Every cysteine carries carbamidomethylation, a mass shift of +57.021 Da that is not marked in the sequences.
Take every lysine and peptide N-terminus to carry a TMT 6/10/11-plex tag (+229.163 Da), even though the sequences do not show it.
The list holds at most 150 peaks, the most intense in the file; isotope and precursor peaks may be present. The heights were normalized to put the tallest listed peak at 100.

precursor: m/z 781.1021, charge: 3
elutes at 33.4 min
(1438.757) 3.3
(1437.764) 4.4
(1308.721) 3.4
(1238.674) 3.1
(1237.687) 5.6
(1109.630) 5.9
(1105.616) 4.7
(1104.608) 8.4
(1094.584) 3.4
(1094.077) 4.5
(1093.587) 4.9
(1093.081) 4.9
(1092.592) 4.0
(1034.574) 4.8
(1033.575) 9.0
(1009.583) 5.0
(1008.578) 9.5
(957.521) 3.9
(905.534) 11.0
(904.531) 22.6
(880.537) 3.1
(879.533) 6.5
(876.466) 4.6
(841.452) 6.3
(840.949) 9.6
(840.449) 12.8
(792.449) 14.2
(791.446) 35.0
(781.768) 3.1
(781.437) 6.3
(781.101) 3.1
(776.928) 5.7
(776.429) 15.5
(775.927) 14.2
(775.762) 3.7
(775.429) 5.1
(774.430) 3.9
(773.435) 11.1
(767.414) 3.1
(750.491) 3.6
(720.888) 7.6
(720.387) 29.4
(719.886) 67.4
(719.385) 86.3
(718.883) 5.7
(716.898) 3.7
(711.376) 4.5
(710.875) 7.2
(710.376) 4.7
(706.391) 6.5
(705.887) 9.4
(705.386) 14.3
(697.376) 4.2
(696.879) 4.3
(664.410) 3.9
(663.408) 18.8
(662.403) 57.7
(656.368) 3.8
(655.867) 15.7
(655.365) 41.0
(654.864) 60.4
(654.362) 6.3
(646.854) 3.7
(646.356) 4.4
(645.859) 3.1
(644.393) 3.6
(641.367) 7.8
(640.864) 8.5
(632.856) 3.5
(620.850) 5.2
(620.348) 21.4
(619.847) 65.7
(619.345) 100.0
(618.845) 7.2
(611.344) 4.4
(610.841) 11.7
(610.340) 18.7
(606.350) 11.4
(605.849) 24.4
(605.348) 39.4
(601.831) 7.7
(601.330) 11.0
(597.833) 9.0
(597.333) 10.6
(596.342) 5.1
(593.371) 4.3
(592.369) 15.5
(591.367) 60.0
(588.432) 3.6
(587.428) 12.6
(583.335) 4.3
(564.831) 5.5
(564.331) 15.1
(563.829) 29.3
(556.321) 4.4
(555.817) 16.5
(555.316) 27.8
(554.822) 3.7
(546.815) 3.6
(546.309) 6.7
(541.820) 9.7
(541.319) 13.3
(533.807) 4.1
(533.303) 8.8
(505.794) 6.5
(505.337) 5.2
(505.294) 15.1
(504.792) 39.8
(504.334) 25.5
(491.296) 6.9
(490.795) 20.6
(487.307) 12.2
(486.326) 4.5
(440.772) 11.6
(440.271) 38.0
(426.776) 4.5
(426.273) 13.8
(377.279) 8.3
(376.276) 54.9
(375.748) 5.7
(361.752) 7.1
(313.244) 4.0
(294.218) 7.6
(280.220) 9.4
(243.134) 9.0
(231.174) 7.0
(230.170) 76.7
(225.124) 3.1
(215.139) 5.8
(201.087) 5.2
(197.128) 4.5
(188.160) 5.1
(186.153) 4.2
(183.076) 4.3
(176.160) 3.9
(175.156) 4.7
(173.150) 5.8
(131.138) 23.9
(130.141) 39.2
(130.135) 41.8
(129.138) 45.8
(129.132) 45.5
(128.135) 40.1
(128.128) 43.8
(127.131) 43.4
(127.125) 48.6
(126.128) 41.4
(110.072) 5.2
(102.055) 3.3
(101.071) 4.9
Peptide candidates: {"KYEETQAELEASQK": "99%"}
Mods: only the fixed ones | Formula: C94[13C]12H172N21[15N]3O34 | Explained intensity: 82% | Backbone bonds with an ion: 13 of 13 | Protein: Myosin-4 (Myh4, Q5SX39) | Protein positions: 1463-1476 | Species: Mus musculus | Precursor neutral mass: 2340.284 Da | Peptide ends: one end was not made by the enzyme | Residues whose order the peaks leave open: none
Identified fragments: 101.071 = immonium Q, 102.055 = immonium E, 126.128 = tag reporter, 127.125 = tag reporter, 127.131 = tag reporter, 128.128 = tag reporter, 128.135 = tag reporter, 129.132 = tag reporter, 129.138 = tag reporter, 130.135 = tag reporter, 130.141 = tag reporter, 131.138 = tag reporter, 183.076 = internal AE-H2O, 201.087 = internal AE, 215.139 = internal EL-CO, 225.124 = internal EL-H2O, 230.170 = tag ion, 231.174 = tag ion+i, 243.134 = internal EL, 294.218 = b1^2, 375.748 = b2^2, 376.276 = y1, 377.279 = y1+i, 440.271 = b3^2, 440.772 = b3^2+i, 486.326 = y2-H2O, 487.307 = y2-NH3, 504.334 = y2, 504.792 = b4^2, 505.294 = b4^2+i, 505.337 = y2+i, 505.794 = b4^2+2i, 546.309 = b5-H2O^2, 546.815 = b5-H2O^2+i, 555.316 = b5^2, 555.817 = b5^2+i, 556.321 = b5^2+2i, 587.428 = b1, 588.432 = b1+i, 591.367 = y3, 592.369 = y3+i, 593.371 = y3+2i, 610.340 = b6-H2O^2, 610.841 = b6-H2O^2+i, 611.344 = b6-H2O^2+2i, 619.345 = b6^2, 619.847 = b6^2+i, 620.348 = b6^2+2i, 620.850 = b6^2+3i, 644.393 = y4-H2O, 645.859 = b7-H2O^2, 646.356 = b7-NH3^2, 646.854 = b7-NH3^2+i, 654.864 = b7^2, 655.365 = b7^2+i, 655.867 = b7^2+2i, 656.368 = b7^2+3i, 662.403 = y4, 663.408 = y4+i, 664.410 = y4+2i, 710.376 = b8-H2O^2, 710.875 = b8-NH3^2, 711.376 = b8-NH3^2+i, 719.385 = b8^2, 719.886 = b8^2+i, 720.387 = b8^2+2i, 720.888 = b8^2+3i, 750.491 = b2, 767.414 = b9-NH3^2, 773.435 = y5-H2O, 775.429 = parent-NH3^3, 775.762 = parent-NH3^3+i, 775.927 = b9^2, 776.429 = b9^2+i, 776.928 = b9^2+2i, 781.101 = parent^3, 781.437 = parent^3+i, 781.768 = parent^3+2i, 791.446 = y5, 792.449 = y5+i, 840.449 = b10^2, 840.949 = b10^2+i, 841.452 = b10^2+2i, 879.533 = b3, 880.537 = b3+i, 904.531 = y6, 905.534 = y6+i, 1008.578 = b4, 1009.583 = b4+i, 1033.575 = y7, 1034.574 = y7+i, 1092.592 = b5-NH3, 1093.587 = b5-NH3+i, 1094.584 = b5-NH3+2i, 1104.608 = y8, 1105.616 = y8+i, 1109.630 = b5, 1237.687 = b6, 1308.721 = b7, 1437.764 = b8, 1438.757 = b8+i

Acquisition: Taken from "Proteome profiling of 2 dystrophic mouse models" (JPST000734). Biological source: Mus musculus. Protease: trypsin. Tandem mass spectra were obtained on Q Exactive by means of HCD fragmentation.